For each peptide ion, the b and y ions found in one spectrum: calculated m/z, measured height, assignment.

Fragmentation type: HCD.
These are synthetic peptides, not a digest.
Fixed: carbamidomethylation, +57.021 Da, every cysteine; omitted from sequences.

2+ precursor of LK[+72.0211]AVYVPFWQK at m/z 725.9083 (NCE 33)
147.113 Th / 143 "y(1)"
275.171 Th / 67 "y(2)"
314.207 Th / 495 "b(2)"
385.245 Th / 433 "b(3)"
461.251 Th / 223 "y(3)"
484.313 Th / 84 "b(4)"
647.376 Th / 34 "b(5)"
705.372 Th / 999 "y(5)"
804.440 Th / 128 "y(6)"
967.504 Th / 258 "y(7)"
1066.572 Th / 95 "y(8)"
1137.609 Th / 350 "y(9)"

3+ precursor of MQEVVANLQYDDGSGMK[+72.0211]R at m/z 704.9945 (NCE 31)
175.119 Th / 999 "y(1)"
260.106 Th / 370 "b(2)"
354.179 Th / 42 "y(6)++"
375.235 Th / 165 "y(2)"
389.149 Th / 338 "b(3)"
411.692 Th / 6 "y(7)++"
488.217 Th / 530 "b(4)"
550.737 Th / 70 "y(9)++"
563.297 Th / 761 "y(4)"
587.286 Th / 324 "b(5)"
650.329 Th / 246 "y(5)"
658.323 Th / 248 "b(6)"
671.309 Th / 189 "y(11)++"
707.350 Th / 748 "y(6)"
728.330 Th / 20 "y(12)++"
772.366 Th / 315 "b(7)"
813.383 Th / 62 "y(14)++"
822.377 Th / 666 "y(7)"
885.450 Th / 164 "b(8)"
937.404 Th / 741 "y(8)"
1100.468 Th / 924 "y(9)"
1228.526 Th / 137 "y(10)"
1341.610 Th / 8 "y(11)"
1406.626 Th / 6 "b(12)"
1455.653 Th / 8 "y(12)"

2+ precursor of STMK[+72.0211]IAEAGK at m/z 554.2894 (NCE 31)
147.113 Th / 733 "y(1)"
189.087 Th / 423 "b(2)"
204.134 Th / 325 "y(2)"
275.171 Th / 509 "y(3)"
294.671 Th / 8 "y(6)++"
320.127 Th / 40 "b(3)"
394.729 Th / 192 "y(7)++"
404.214 Th / 245 "y(4)"
460.250 Th / 389 "y(8)++"
475.251 Th / 624 "y(5)"
481.237 Th / 107 "b(9)++"
520.244 Th / 190 "b(4)"
588.335 Th / 999 "y(6)"
788.451 Th / 619 "y(7)"
904.444 Th / 13 "b(8)"
919.492 Th / 685 "y(8)"
1020.539 Th / 18 "y(9)"